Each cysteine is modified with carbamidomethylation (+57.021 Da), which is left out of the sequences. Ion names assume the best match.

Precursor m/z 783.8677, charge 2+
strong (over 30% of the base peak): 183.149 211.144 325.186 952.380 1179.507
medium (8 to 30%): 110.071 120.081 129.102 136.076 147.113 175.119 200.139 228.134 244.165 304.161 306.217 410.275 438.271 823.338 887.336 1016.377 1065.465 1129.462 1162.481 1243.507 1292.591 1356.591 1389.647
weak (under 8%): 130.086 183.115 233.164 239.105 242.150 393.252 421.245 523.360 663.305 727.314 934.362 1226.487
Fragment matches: 175.12 (y1); 304.16 (y2); 727.31 (y5); 887.34 (y6); 1016.38 (y7); 1129.46 (y8); 1243.51 (y9); 1356.59 (y10); 211.14 (b2); 438.27 (b4); 663.31 (y5-CH4SO); 823.34 (y6-CH4SO); 952.38 (y7-CH4SO); 1065.47 (y8-CH4SO); 1179.51 (y9-CH4SO); 1226.49 (y9-NH3); 1292.59 (y10-CH4SO); 1389.65 (y11-CH4SO); 306.22 (b3-H2O); 421.25 (b4-NH3); 183.15 (a2); 410.28 (a4); 200.14 (IN-CO internal); 228.13 (IN internal); 325.19 (PIN internal); 120.08 (imm(F))
Proposed peptides:
* LPINIECFM[+15.9949]EER - secure
Mods: oxidation on M9
Formula: C67H107N17O22S2
Calculated mass: 1565.7218 Da
Precursor mass error: -0.6 ppm
Intensity explained: 85%
Bond coverage: 8 of 11
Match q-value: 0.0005
Neutral mass: 1565.721 Da
Order taken from the database: L1-P2, F8-E10

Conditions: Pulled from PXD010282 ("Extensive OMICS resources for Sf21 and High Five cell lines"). Organisms in this study: Spodoptera frugiperda and Trichoplusia ni. Proteolysis: trypsin. Peaks come from MaxQuant's processed lists, in which most multiply charged fragments are given as 1+.